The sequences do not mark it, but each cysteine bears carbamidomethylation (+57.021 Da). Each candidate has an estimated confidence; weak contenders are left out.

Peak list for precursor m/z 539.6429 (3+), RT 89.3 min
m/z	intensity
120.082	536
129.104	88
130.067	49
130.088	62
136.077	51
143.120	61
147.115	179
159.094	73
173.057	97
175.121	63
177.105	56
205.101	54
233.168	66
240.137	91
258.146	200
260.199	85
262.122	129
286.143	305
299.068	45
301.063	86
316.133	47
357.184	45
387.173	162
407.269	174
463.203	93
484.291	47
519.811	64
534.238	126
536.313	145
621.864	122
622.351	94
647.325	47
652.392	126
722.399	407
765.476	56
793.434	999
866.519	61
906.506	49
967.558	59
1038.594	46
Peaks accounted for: y1 = 175.121, y5 = 652.392, y6 = 765.476, y7 = 866.519, y8 = 967.558, y8++ = 484.291, y9 = 1038.594, y9++ = 519.811, y11++ = 621.864, b3 = 262.122, immonium F = 120.082
Rank 1: GGFIGFATTIHQIVR
Confidence in the match: 99%
Modifications: none
Calculated mass: 1615.8835 Da
Precursor error: +14.5 ppm
Cleavages seen: 8 of 14
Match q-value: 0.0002
Neutral mass: 1615.907 Da

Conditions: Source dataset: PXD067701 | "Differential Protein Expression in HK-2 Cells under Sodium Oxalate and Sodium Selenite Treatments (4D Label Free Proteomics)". The biological material was derived from Homo sapiens. Conditions of this sample: strain: HK-2; material: cells. The peptides result from digestion with trypsin. The peptide ions were fragmented by HCD; the mass spectrometer was Q Exactive.